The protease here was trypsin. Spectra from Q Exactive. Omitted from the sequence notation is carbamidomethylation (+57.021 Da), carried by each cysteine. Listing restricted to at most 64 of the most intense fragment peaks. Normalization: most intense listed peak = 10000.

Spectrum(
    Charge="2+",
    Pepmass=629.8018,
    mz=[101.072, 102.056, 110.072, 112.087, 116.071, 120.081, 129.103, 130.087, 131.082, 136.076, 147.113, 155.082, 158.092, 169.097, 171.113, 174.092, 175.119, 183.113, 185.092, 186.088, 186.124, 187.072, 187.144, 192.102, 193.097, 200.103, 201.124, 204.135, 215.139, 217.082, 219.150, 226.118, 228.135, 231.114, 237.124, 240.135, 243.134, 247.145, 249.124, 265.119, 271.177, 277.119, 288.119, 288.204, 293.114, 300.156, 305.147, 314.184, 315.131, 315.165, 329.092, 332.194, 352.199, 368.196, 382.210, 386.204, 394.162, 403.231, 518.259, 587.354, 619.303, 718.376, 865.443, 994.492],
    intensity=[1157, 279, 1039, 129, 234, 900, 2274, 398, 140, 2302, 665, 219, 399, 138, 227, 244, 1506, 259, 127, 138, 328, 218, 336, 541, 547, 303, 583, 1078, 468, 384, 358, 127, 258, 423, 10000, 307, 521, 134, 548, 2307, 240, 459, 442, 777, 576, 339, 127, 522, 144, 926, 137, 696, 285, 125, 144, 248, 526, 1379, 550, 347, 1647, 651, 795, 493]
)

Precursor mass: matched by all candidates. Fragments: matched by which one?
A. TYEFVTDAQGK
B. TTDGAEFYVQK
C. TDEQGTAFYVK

A

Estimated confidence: high, 99%
Peak labels: [(237.124, "a2"), (265.119, "b2"), (136.076, "imm(Y)"), (129.103, "y1-H2O"), (619.303, "y6"), (403.231, "y4"), (101.072, "imm(Q)"), (204.135, "y2"), (315.165, "y3-NH3"), (120.081, "imm(F)"), (865.443, "y8"), (332.194, "y3"), (147.113, "y1"), (718.376, "y7"), (201.124, "internal-VT"), (293.114, "internal-YE"), (518.259, "y5"), (249.124, "internal-EF-CO"), (394.162, "b3"), (314.184, "y3-H2O"), (994.492, "y9"), (277.119, "internal-EF"), (288.119, "internal-TDA"), (158.092, "internal-QG-CO"), (130.087, "y1-NH3"), (217.082, "internal-TD"), (219.150, "internal-FV-CO"), (186.124, "y2-H2O"), (200.103, "internal-AQ"), (102.056, "imm(E)"), (183.113, "internal-VT-H2O"), (386.204, "y4-NH3"), (187.072, "internal-DA"), (315.131, "internal-DAQ"), (186.088, "internal-QG"), (247.145, "internal-FV")]